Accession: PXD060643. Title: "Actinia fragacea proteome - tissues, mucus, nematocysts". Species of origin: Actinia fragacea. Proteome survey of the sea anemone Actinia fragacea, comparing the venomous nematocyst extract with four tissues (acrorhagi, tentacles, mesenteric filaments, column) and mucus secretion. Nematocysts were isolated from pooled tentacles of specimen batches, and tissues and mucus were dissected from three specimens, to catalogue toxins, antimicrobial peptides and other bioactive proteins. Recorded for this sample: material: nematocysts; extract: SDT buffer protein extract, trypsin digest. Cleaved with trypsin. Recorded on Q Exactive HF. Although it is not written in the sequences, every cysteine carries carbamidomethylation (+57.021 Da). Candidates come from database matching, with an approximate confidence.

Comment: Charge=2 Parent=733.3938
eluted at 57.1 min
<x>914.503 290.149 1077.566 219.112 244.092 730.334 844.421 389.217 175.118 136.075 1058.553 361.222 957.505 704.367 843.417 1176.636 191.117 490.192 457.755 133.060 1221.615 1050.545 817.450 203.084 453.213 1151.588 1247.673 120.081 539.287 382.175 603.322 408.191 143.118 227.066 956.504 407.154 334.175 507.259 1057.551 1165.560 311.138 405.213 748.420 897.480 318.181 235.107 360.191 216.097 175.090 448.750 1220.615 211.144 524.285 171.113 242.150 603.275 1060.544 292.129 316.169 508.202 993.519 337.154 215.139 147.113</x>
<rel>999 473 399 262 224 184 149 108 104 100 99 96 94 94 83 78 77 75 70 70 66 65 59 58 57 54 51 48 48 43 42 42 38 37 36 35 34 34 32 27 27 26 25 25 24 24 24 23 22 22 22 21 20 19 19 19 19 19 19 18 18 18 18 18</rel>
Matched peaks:
120.081: imm(F)
136.075: imm(Y)
143.118: internal AV-CO
171.113: internal AV
175.118: y1
191.117: a2
211.144: internal PL
215.139: internal LT
219.112: b2
290.149: b3
318.181: internal FAV
334.175: internal AVY
360.191: internal VYP
361.222: a4
389.217: b4
448.750: y9-H2O 2+
457.755: y9 2+
539.287: y10 2+
603.322: y6
704.367: y7
817.450: y8
897.480: y9-NH3
914.503: y9
1060.544: y10-NH3
1077.566: y10
1176.636: y11
1247.673: y12
Possible sequences: {"AFAVYPLTSNVAGR": "99%"}
Calculated mass: 1464.7725 Da; Precursor mass error: +0.4 ppm; Explained intensity: 64%; Backbone bonds with an ion: 8 of 13; From protein: Uncharacterized protein LOC116290593 (LOC116290593, A0A6P8HET6); Order not shown by the fragments: A1-F2, S9-G13
Apparently also in the isolation window: DQYTILPEVDDR [z=2] - b2 244.092, b3 407.154, b4 508.202, y6 730.334, y7 843.417, y8 956.504, y9 1057.551, y10 1220.615